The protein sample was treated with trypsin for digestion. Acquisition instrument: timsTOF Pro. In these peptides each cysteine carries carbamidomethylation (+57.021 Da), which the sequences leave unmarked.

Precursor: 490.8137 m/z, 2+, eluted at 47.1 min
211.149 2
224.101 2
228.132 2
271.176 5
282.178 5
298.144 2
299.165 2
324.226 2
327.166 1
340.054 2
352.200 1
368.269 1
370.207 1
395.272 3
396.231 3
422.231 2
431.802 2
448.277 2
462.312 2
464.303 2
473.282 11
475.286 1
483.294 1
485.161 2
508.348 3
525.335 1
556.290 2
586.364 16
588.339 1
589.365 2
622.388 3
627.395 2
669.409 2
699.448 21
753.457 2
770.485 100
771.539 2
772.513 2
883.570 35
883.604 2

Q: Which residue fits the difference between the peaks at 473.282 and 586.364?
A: The gap comes to 113.082. The residue that fits is leucine or isoleucine (L/I), residue mass 113.084.

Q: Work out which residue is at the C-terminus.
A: Arginine (R)

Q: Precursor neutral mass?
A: Taking the proton mass 1.00728 off the m/z and then multiplying by 2 gives 979.613 Da.

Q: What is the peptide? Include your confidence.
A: PIALLNALR
Match confidence: 99%
Other possibilities: none

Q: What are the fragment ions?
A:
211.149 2 n/a
224.101 2 n/a
228.132 2 internal LN
271.176 5 y2-17
282.178 5 b3
298.144 2 n/a
299.165 2 n/a
324.226 2 n/a
327.166 1 n/a
340.054 2 n/a
352.200 1 n/a
368.269 1 n/a
370.207 1 n/a
395.272 3 n/a
396.231 3 n/a
422.231 2 n/a
431.802 2 n/a
448.277 2 n/a
462.312 2 n/a
464.303 2 n/a
473.282 11 y4
475.286 1 n/a
483.294 1 n/a
485.161 2 n/a
508.348 3 b5
525.335 1 n/a
556.290 2 n/a
586.364 16 y5
588.339 1 n/a
589.365 2 n/a
622.388 3 b6
627.395 2 n/a
669.409 2 n/a
699.448 21 y6
753.457 2 y7-17
770.485 100 y7
771.539 2 n/a
772.513 2 n/a
883.570 35 y8
883.604 2 n/a

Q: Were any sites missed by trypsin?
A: No, none.